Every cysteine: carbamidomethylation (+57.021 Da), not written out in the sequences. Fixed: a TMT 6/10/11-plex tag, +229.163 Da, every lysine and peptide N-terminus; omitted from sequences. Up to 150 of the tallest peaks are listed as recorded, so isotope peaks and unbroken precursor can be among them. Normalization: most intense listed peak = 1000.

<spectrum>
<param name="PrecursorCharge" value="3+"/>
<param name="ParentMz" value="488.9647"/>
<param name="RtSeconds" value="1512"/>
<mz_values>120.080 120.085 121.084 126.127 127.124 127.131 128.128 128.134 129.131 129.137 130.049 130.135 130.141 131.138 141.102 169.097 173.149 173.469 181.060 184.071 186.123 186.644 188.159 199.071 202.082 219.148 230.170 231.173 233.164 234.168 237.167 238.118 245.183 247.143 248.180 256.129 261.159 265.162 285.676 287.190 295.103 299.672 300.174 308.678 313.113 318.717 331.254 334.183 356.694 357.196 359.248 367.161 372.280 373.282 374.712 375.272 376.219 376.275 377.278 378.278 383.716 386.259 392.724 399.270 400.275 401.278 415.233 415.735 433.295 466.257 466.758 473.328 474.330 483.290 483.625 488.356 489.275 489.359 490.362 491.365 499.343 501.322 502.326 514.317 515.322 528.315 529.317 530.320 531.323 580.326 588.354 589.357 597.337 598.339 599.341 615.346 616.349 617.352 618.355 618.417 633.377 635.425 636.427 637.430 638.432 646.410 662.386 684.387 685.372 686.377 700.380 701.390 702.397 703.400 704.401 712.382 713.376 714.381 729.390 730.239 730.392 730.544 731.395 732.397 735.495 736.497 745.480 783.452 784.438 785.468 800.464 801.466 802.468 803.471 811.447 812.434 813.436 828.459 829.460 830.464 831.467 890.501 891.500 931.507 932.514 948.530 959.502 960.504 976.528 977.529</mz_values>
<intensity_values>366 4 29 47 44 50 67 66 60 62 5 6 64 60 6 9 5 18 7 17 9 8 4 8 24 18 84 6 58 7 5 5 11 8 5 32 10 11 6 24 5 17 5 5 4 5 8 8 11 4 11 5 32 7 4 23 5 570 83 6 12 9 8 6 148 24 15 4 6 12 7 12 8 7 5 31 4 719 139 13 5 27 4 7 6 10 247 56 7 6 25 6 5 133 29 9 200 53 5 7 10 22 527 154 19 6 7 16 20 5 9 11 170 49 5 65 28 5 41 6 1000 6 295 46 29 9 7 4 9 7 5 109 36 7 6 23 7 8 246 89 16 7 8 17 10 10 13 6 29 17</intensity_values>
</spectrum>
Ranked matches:
* GIESNVFLK (very strong)
Precursor error: -2.1 ppm | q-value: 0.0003
Assigned peaks:
m/z 730.392: b5
m/z 376.275: y1
m/z 636.427: y3
m/z 120.080: immonium F
m/z 731.395: b5 isotope
m/z 529.317: b3
m/z 829.460: b6
m/z 616.349: b4
m/z 702.397: a5
m/z 637.430: y3 isotope
m/z 400.275: b2
m/z 598.339: b4-H2O
m/z 801.466: a6
m/z 830.464: b6 isotope
m/z 230.170: intact tag
m/z 377.278: y1 isotope
m/z 128.128: reporter
m/z 128.134: reporter
m/z 712.382: b5-H2O
m/z 130.141: reporter
m/z 129.137: reporter
m/z 131.138: reporter
m/z 129.131: reporter
m/z 233.164: int. FL-CO
m/z 530.320: b3 isotope
m/z 617.352: b4 isotope
m/z 127.131: reporter
m/z 703.400: a5 isotope
m/z 126.127: reporter
m/z 732.397: b5 2nd isotope
m/z 127.124: reporter
m/z 802.468: a6 isotope
m/z 372.280: a2
m/z 121.084: immonium F isotope
m/z 976.528: b7
m/z 599.341: b4-H2O isotope
m/z 735.495: y4
m/z 501.322: a3
m/z 588.354: a4
m/z 287.190: b1
m/z 202.082: int. SN
m/z 401.278: b2 isotope
m/z 812.434: b6-NH3
m/z 638.432: y3 2nd isotope
m/z 219.148: int. VF-CO
m/z 184.071: int. SN-H2O
m/z 977.529: b7 isotope
m/z 831.467: b6 2nd isotope
m/z 959.502: b7-NH3
m/z 359.248: y1-NH3
m/z 245.183: y2^2
m/z 261.159: int. FL
m/z 948.530: a7
m/z 736.497: y4 isotope
m/z 247.143: int. VF
m/z 813.436: b6-NH3 isotope
m/z 531.323: b3 2nd isotope
m/z 618.417: y3-H2O
m/z 803.471: a6 2nd isotope
m/z 373.282: a2 isotope
m/z 234.168: int. FL-CO isotope
m/z 483.290: parent-NH3^3
m/z 378.278: y1 2nd isotope
m/z 231.173: intact tag isotope
m/z 130.135: reporter
m/z 960.504: b7-NH3 isotope
m/z 811.447: b6-H2O
m/z 589.357: a4 isotope
m/z 318.717: y3^2
m/z 483.625: parent-NH3^3 isotope
m/z 618.355: b4 2nd isotope
m/z 704.401: a5 2nd isotope
m/z 502.326: a3 isotope

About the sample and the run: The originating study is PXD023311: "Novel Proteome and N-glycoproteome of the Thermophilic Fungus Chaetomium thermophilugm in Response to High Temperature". Sample organism: Thermochaetoides thermophila. Sample details: strain: CGMCC 3.17990; material: mycelium; medium: CCM medium; time: 3 days growth; temperature: 30, 50 and 55 °C mixed in one TMT set; fraction: 12. Proteins were proteolysed with trypsin. Instrument used: Q Exactive Plus. Fragmentation used: HCD.